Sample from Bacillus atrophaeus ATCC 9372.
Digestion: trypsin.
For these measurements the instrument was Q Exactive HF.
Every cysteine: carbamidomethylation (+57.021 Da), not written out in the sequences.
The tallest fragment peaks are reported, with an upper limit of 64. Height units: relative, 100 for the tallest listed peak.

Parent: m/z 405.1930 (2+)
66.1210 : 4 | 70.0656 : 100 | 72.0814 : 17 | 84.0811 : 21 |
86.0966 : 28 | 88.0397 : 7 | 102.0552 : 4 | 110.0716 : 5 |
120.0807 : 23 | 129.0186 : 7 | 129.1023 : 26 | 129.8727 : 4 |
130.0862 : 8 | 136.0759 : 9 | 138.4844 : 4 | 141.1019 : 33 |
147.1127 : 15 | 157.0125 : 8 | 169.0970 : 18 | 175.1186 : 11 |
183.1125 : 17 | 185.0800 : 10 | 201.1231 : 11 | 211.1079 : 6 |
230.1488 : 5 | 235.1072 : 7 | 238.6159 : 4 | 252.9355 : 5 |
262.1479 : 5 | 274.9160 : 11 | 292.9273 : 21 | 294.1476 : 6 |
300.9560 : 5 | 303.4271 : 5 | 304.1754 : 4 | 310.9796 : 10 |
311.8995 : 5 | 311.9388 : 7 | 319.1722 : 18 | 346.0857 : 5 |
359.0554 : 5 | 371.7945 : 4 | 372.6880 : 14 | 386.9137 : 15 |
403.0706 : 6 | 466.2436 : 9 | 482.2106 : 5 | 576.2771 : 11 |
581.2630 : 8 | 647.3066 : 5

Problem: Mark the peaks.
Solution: y1 +R (175.1186) | y2 +S (262.1479) | y3 +G (319.1722) | y4 +F (466.2436) | y5 +D (581.2630) | b2-H2O (211.1079) | a1 (102.0552) | a2 (201.1231) | imm V (72.0814) | imm D (88.0397) | imm F (120.0807)

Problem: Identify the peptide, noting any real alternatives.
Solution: EVDFGSR
Reliability: high

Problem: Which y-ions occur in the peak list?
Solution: y1, y2, y3, y4 and y5.

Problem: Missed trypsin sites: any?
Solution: No.

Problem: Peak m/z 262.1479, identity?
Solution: Ion y2 is the peak at m/z 262.1479: the last 2 residues (SR), charge 1+.